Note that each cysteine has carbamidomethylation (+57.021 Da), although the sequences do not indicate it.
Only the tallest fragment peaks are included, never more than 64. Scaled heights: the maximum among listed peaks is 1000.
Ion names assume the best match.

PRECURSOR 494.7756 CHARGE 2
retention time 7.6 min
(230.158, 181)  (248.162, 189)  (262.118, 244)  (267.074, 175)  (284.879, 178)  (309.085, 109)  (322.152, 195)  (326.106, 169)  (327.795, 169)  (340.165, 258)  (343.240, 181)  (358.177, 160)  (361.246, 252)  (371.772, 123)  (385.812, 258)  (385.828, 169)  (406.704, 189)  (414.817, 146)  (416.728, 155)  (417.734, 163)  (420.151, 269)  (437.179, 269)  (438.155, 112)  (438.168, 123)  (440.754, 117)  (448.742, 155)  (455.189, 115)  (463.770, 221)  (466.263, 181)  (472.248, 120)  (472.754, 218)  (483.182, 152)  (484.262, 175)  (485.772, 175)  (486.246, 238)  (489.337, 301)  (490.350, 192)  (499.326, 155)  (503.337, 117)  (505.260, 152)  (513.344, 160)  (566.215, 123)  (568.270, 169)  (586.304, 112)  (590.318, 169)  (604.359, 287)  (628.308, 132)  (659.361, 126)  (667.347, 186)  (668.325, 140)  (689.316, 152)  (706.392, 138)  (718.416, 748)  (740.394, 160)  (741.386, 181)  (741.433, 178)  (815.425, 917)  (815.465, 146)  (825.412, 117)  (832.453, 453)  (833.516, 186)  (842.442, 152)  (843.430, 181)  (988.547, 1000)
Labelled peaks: y2 at 248.162, y3-18 at 343.240, y3 at 361.246, y7(2+) at 416.728, y8(2+) at 466.263, b5-17 at 483.182, prec-18(2+) at 485.772, y4 at 489.337, y5 at 604.359, b6 at 628.308, y6 at 718.416, b7 at 741.386, y7-17 at 815.425, b8-17 at 825.412, y7 at 832.453, b8 at 842.442, prec at 988.547
Peptide matches:
1. GVNNDKLTK (confidence 99%)
PTMs: none
Monoisotopic mass: 987.5349 Da
Mass error: +1.8 ppm
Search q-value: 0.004
Organism: Brucella abortus
Neutral mass: 987.537 Da
Order not fixed by the main ion series: none

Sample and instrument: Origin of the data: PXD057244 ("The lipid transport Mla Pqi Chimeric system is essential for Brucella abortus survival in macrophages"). Source species: Brucella abortus. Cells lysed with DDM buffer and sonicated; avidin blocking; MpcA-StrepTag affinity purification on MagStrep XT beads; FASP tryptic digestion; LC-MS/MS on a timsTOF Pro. The peptides result from digestion with trypsin. Acquisition was done on timsTOF Pro.